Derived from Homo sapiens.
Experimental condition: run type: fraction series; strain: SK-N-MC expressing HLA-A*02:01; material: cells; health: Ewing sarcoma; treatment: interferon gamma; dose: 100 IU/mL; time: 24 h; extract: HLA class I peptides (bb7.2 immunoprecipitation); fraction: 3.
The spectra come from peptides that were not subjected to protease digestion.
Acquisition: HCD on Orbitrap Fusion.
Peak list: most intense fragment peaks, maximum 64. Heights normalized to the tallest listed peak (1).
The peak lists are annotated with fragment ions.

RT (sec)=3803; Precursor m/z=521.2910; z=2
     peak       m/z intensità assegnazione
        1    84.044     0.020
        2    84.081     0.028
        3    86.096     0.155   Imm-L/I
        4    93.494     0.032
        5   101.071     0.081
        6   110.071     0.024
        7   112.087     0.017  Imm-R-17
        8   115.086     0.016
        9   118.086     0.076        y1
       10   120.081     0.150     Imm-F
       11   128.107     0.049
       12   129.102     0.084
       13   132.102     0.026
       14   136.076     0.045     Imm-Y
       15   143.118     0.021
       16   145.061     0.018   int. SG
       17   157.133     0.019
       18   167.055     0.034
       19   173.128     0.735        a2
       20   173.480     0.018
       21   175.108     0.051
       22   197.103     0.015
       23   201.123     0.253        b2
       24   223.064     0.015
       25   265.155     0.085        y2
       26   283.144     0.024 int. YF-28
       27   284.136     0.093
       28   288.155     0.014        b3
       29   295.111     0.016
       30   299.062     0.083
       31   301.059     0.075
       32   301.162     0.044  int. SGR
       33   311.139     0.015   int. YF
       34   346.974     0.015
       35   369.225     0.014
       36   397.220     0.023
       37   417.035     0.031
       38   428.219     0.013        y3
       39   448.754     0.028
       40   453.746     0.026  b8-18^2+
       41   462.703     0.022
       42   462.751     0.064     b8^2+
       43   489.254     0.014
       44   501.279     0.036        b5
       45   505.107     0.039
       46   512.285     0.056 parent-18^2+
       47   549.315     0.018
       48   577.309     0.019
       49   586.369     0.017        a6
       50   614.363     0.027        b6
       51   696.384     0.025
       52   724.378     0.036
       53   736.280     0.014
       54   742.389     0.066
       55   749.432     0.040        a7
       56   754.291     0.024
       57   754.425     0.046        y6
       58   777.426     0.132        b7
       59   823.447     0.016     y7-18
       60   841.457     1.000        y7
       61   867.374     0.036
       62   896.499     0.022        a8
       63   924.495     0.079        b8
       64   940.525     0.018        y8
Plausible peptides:
1. TVSGRIYFV, probability 99%
Formula: C49H76N12O13
Precursor mass error: +1.9 ppm
Protein match: E3 ubiquitin-protein ligase SMURF1 (SMURF1, Q9HCE7)
Protein's organism: Homo sapiens
Neutral mass: 1040.567 Da
Order not fixed by the main ion series: G4-R5